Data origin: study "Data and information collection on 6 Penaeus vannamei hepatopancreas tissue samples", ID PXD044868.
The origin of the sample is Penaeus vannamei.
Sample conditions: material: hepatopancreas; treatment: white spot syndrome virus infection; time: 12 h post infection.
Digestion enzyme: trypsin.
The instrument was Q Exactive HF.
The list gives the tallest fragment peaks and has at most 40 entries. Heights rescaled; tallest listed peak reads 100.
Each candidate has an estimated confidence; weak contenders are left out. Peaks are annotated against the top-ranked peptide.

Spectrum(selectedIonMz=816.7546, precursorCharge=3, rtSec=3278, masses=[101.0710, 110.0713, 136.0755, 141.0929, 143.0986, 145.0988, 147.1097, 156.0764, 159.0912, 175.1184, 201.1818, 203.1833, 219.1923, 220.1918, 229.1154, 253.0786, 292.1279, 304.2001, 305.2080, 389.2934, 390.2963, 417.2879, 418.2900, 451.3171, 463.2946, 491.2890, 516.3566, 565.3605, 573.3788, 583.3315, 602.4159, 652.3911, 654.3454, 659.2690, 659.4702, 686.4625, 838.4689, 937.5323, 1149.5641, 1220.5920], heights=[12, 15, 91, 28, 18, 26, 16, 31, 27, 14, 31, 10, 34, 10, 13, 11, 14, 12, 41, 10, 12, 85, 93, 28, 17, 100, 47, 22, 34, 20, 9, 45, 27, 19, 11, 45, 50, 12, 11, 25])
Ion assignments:
| m/z | ion |
|---|---|
| 451.3171 | y1 +K[iTRAQ8plex] |
| 565.3605 | y2 +N |
| 652.3911 | y3 +S |
| 838.4689 | y4 +W |
| 937.5323 | y5 +V |
| 491.2890 | b1 +[iTRAQ8plex]-W |
| 1149.5641 | b7 |
| 1220.5920 | b8 +A |
| 463.2946 | a1 |
| 659.2690 | internal PLDMSD |
| 101.0710 | immonium Q |
| 136.0755 | immonium Y |
| 159.0912 | immonium W |
Leading candidate: [iTRAQ8plex]-WPLDMSDAYQVWSNK[iTRAQ8plex] - high, 99%
Modifications: an iTRAQ 8-plex tag on the N-terminus and an iTRAQ 8-plex tag on K15 | Molecular formula: C98[13C]14H166N26[15N]2O31S | Mass error: +0.6 ppm | Backbone bonds with an ion: 8 of 14 | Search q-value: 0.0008 | Protein: Fatty-acid amide hydrolase 2 (C7M84_015489, A0A3R7SM14) | Location: 402-416 | Species: Penaeus vannamei | Precursor neutral mass: 2447.242 Da | Order not fixed by the main ion series: P2-D7, Y9-Q10